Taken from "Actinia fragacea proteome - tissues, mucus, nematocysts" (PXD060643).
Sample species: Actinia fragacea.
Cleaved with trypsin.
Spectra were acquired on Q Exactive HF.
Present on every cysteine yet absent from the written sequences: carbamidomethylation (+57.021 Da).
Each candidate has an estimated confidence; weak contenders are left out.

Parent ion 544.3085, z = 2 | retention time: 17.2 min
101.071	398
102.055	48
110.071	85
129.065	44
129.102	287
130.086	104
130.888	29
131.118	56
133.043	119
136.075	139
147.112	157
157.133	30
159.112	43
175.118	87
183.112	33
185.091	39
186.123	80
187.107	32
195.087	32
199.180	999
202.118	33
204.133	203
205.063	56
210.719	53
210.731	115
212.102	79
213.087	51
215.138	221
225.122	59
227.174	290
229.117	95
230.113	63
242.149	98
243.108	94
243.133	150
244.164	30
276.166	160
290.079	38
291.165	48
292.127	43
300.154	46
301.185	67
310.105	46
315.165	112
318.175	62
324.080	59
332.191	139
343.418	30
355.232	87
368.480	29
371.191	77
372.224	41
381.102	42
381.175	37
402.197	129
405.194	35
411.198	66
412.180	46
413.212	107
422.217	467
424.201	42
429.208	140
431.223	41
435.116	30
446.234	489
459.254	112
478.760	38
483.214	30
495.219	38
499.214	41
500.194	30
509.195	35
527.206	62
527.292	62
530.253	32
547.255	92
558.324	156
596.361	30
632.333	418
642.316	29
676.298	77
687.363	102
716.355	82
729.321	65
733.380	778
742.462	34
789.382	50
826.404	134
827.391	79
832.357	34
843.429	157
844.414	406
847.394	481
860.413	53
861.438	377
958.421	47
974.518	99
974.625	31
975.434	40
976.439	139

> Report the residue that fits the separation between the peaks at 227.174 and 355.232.
The spacing of 128.058 matches glutamine (Q), whose residue mass is 128.059.

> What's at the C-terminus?
Residue: lysine (K).

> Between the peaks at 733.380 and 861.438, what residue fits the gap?
Observed 128.058, residue mass 128.059, matched to glutamine (Q).

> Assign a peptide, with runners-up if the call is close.
LLQTSVNQGK, 99%

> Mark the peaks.
101.071: imm Q | 129.102: y1-H2O | 130.086: y1-NH3 | 147.112: y1 | 186.123: y2-H2O | 187.107: y2-NH3 | 199.180: a2 | 202.118: internal QT-CO | 204.133: y2 | 212.102: internal QT-H2O | 227.174: b2 | 230.113: internal QT | 242.149: internal LQ | 243.108: internal NQ | 315.165: y3-NH3 | 332.191: y3 | 355.232: b3 | 402.197: internal TSVN | 422.217: y8-H2O++ | 429.208: y4-NH3 | 431.223: y8++ | 446.234: y4 | 478.760: y9-H2O++ | 632.333: y6 | 716.355: y7-NH3 | 733.380: y7 | 843.429: y8-H2O | 844.414: y8-NH3 | 861.438: y8 | 974.518: y9

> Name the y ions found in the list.
y1, y2, y3, y4, y6, y7, y8 and y9.

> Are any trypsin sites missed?
None.

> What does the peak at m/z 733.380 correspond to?
m/z 733.380 is identified as y7, representing the last 7 residues (TSVNQGK), charge 1+.

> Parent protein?
alanine transaminase (LOC116300404, A0A6P8ICA3, Actinia tenebrosa), residues 188 to 197.